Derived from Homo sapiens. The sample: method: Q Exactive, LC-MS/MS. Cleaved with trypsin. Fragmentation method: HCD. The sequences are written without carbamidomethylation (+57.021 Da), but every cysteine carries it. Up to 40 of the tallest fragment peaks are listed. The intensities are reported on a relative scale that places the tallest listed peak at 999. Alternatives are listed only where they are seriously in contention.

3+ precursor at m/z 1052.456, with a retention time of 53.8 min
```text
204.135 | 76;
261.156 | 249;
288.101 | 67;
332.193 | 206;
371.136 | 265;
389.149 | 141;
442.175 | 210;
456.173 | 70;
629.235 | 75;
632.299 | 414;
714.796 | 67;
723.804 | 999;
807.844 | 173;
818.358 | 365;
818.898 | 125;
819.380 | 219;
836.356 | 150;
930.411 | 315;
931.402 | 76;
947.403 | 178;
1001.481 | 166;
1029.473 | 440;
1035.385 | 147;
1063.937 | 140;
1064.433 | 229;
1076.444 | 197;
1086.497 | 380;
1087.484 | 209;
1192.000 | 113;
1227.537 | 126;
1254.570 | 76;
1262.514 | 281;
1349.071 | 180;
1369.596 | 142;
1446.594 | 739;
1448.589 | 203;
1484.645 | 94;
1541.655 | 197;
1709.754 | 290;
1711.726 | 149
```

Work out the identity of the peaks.
y(2) +GK 204.135
y(3) +G 261.156
y(4) +A 332.193
y(8) 632.299
y(10) +GE 818.358
y(11) +E 947.403
y(12) +E 1076.444
y(14) +GE 1262.514
y(16) +PS 1446.594
y(16)++ 723.804
y(18)++ +PA 807.844
y(19)++ +G 836.356
y(24)++ 1063.937
b(2) +[+42.0106]-MN 288.101
b(3) +T 389.149
b(8) 930.411
b(9) +V 1029.473
b(10) +G 1086.497
b(12) +PA 1254.570
b(13) +D 1369.596
b(14) +D 1484.645
b(15) +G 1541.655
b(17) +PA 1709.754
y(16)-H2O++ 714.796
b(3)-H2O 371.136
b(4)-H2O 442.175
a(9) 1001.481
internal-PADDG 456.173
y(24)++ M+1 1064.433

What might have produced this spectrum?
[+42.0106]-MNTADQARVGPADDGPAPSGEEEGEGGGEAGGK
Assignment confidence: 0.99
Other candidates: none

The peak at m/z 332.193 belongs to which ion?
Ion: y(4). m/z: 332.193. Corresponds to the last 4 residues (AGGK), charge 1+.

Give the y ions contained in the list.
y2, y3, y4, y8, y10, y11, y12, y14, y16, y18, y19 and y24.

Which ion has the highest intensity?
m/z 723.804 is assigned as y(16)++, that is, the last 16 residues (PSGEEEGEGGGEAGGK), charge 2+.

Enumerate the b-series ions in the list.
b2, b3, b8, b9, b10, b12, b13, b14, b15 and b17.